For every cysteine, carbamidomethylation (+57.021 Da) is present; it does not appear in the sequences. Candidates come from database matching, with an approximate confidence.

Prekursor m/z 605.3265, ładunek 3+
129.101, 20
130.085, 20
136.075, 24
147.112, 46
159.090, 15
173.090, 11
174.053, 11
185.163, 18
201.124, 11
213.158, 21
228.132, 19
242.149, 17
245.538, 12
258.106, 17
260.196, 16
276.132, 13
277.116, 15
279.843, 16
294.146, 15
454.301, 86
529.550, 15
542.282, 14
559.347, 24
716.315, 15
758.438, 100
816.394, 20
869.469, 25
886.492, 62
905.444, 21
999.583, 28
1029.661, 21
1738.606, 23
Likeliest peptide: EAGQTTQVIQAQLDAIK [very high]
PTMs: none
Precursor error: -0.3 ppm
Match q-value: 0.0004
Protein's organism: Paramecium tetraurelia
Measured neutral mass: 1812.958 Da
Order taken from the database: E1-G3, Q4-Q7, A11-Q12, L13-A15
Interpreted peaks:
758.438 y7
886.492 y8
147.112 y1
999.583 y9
869.469 y8-NH3
559.347 y5
213.158 int(VI)
130.085 y1-NH3
129.101 y1-H2O
228.132 int(QV)
185.163 int(VI-CO)
258.106 b3
242.149 int(IQ)
260.196 y2
716.315 b7
173.090 a2

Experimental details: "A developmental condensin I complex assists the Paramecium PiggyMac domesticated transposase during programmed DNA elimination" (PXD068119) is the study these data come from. The material is from Paramecium tetraurelia. The sample was digested using trypsin. The peptides were measured on timsTOF Pro 2.